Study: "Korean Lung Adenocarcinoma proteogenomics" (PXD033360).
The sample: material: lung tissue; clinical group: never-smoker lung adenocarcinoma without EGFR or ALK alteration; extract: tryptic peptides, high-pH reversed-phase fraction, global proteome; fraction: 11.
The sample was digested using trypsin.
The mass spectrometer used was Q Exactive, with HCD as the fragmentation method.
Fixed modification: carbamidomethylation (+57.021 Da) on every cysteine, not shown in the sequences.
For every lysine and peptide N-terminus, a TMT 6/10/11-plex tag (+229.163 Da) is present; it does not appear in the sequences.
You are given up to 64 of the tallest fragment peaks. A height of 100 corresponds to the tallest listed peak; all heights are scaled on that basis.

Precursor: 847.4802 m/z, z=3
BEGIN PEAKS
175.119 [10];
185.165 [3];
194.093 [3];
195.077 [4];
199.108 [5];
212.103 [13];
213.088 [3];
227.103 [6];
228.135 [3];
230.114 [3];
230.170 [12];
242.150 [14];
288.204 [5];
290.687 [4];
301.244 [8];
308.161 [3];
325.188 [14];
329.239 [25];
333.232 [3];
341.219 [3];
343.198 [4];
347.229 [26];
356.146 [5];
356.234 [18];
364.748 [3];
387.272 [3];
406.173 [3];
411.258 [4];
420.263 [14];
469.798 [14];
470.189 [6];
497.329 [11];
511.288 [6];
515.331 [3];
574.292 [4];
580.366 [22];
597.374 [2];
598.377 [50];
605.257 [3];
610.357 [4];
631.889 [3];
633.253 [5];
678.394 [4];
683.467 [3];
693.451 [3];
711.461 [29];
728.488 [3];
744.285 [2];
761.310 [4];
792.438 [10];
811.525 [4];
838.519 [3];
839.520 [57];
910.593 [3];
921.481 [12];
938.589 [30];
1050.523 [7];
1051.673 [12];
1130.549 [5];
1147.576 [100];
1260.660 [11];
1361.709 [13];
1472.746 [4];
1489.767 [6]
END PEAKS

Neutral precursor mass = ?
By the relation M = (m/z − 1.00728) × 3, M is 2539.419 Da.

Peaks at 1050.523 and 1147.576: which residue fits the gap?
Gap 97.053: proline (P), residue mass 97.053.

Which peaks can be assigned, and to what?
175.119 y1
288.204 y2
387.272 y3
515.331 y4
678.394 y5
792.438 y6
921.481 y7
1050.523 y8
1147.576 y9
574.292 y9^2+
1260.660 y10
1361.709 y11
1489.767 y12
329.239 b1
497.329 b3
598.377 b4
711.461 b5
839.520 b6
938.589 b7
1051.673 b8
1130.549 y9-17
1472.746 y12-17
580.366 b4-18
693.451 b5-18
301.244 a1
683.467 a5
811.525 a6
910.593 a7
199.108 internal PE-28
212.103 internal QT-18
227.103 internal PE
228.135 internal QV
230.114 internal QT
242.150 internal LQ
325.188 internal TLQ-18
341.219 internal LQV
343.198 internal TLQ
356.146 internal PEE
406.173 internal NYQ
470.189 internal PEEN
511.288 internal PATLQ
610.357 internal PATLQV
633.253 internal PEENY
761.310 internal PEENYQ
230.170 whole tag

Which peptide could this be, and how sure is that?
VPATLQVLQTLPEENYQVLR - firm, 99%

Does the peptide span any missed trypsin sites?
There are none.

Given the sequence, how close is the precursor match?
theoretical_mz=847.4810; error=-1.0 ppm.

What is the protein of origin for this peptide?
Rho GTPase-activating protein 1 (ARHGAP1, Q07960), residues 350 to 369.

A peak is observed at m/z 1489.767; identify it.
m/z 1489.767 is assigned as y12, that is, the last 12 residues (QTLPEENYQVLR), charge 1+.